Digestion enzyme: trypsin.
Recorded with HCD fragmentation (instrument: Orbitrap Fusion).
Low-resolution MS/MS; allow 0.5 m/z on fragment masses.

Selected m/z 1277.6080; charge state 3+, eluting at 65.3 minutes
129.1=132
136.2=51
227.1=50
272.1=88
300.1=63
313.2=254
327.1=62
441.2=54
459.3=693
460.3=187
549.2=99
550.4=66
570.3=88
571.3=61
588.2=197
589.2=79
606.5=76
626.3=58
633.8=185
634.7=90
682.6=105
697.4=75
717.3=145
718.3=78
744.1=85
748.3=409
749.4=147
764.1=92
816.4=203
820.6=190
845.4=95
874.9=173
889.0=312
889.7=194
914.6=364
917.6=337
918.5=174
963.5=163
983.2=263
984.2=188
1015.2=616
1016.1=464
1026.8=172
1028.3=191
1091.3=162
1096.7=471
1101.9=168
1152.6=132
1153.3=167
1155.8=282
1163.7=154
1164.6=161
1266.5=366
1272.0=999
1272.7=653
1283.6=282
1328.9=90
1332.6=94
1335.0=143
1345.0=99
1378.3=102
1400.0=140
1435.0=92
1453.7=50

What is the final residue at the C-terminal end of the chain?
Residue: lysine (K).

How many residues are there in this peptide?
33 residues.

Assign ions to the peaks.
[(459.3, "y4"), (588.2, "y5"), (717.3, "y6"), (816.4, "y7"), (963.5, "y8"), (1163.7, "y10"), (697.4, "y12 2+"), (1096.7, "y19 2+"), (1153.3, "y20 2+"), (748.3, "b6"), (845.4, "b7"), (1152.6, "b10"), (1266.5, "b11"), (633.8, "b11 2+"), (682.6, "b12 2+"), (764.1, "b13 2+"), (820.6, "b14 2+"), (889.0, "b15 2+"), (917.6, "b16 2+"), (983.2, "b17 2+"), (1026.8, "b18 2+"), (1091.3, "b19 2+"), (1155.8, "b20 2+"), (1335.0, "b23 2+"), (1435.0, "b25 2+"), (129.1, "y1-H2O"), (441.2, "y4-H2O"), (570.3, "y5-H2O"), (136.2, "immonium Y"), (460.3, "y4 M+1"), (589.2, "y5 M+1"), (718.3, "y6 M+1"), (749.4, "b6 M+1")]

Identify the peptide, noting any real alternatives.
NGSFWRPPPLNPYLHGMSEEQETEAFVEEPSKK
Confidence: high, 99%

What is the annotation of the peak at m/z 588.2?
The peak at m/z 588.2 is the ion y5, which here means the last 5 residues (EPSKK), charge 1+.

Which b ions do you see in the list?
b6, b7, b10, b11, b12, b13, b14, b15, b16, b17, b18, b19, b20, b23 and b25.

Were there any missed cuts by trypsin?
Yes; the enzyme missed 1, after K32.